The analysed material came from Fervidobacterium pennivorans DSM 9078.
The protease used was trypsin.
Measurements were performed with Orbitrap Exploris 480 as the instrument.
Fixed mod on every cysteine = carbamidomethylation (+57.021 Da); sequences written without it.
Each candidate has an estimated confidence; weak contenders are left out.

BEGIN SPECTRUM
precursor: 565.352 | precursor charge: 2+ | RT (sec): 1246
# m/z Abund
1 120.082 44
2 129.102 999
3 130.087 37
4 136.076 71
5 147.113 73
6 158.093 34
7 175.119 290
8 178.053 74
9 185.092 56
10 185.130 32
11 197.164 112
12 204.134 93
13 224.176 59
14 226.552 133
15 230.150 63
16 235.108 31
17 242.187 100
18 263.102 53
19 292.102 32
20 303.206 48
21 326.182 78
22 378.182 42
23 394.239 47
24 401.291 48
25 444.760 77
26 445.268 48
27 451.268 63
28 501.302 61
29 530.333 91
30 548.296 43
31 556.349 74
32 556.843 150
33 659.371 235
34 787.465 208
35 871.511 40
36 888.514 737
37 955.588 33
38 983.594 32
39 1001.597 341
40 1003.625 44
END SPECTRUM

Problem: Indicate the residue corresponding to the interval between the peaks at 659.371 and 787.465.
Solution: With a residue mass of 128.095, lysine (K) matches the gap of 128.094.

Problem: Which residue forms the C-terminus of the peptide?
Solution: Arginine, symbol R.

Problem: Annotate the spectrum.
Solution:
y1 +R: 175.12
y3 +LI: 401.29
y4 +E: 530.33
y5 +E: 659.37
y6 +K: 787.47
y6(2+): 394.24
y7 +T: 888.51
y7(2+): 444.76
y8 +L: 1001.60
y8(2+): 501.30
b2 +KL: 242.19
b8: 955.59
y1-NH3: 158.09
y8-H2O: 983.59
b2-H2O: 224.18
p-H2O(2+): 556.35
p-NH3(2+): 556.84
int(TK): 230.15

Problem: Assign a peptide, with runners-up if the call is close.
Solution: KLTKEELIR
Estimated confidence: 99%
Alternative assignments: -

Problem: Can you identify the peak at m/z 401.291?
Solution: The peak at m/z 401.291 belongs to y3, i.e. the last 3 residues (LIR), charge 1+.

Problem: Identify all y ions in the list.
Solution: y1, y3, y4, y5, y6, y7 and y8.

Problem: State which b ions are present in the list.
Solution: b2 and b8.

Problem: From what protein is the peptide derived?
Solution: Rubrerythrin (Ferpe_0488, H9UAT3), residues 16 to 24.